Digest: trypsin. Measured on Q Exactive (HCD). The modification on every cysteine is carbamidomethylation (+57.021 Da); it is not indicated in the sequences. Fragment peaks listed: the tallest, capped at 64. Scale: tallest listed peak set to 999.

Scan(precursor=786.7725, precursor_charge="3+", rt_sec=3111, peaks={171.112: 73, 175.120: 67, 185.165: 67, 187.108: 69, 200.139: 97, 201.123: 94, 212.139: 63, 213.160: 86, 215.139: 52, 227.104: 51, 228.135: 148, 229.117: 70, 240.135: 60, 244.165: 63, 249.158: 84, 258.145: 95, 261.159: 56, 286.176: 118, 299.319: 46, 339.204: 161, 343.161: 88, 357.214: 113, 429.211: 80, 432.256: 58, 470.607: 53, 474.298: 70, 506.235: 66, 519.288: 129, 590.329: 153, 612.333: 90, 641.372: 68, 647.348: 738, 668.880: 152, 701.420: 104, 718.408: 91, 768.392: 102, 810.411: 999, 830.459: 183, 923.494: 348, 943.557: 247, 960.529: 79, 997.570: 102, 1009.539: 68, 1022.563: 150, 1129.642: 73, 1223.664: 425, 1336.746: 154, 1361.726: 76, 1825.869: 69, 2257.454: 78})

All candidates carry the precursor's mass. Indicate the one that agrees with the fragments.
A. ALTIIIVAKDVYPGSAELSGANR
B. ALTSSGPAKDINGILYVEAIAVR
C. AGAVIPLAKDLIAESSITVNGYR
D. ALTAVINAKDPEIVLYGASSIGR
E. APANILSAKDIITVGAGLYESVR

The answer is D. The b and y ion matches total 2 for A, 2 for B, 1 for C, 16 for D and 2 for E.

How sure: almost certain, 99%
Labelled peaks: 171.11: int. AV; 175.12: y1; 185.17: int. VI-28; 200.14: int. AK; 201.12: int. SI; 213.16: int. VI; 215.14: int. LT; 227.10: int. PE; 228.14: int. IN; 240.14: int. SIG-18; 258.15: int. SIG; 286.18: b3; 339.20: b4-18; 357.21: b4; 429.21: int. NAKD; 432.26: y4; 519.29: y5; 590.33: y6; 612.33: b12^2+; 647.35: y7; 668.88: b13^2+; 718.41: b14^2+; 810.41: y8; 923.49: y9; 997.57: b10; 1022.56: y10; 1223.66: b12; 1336.75: b13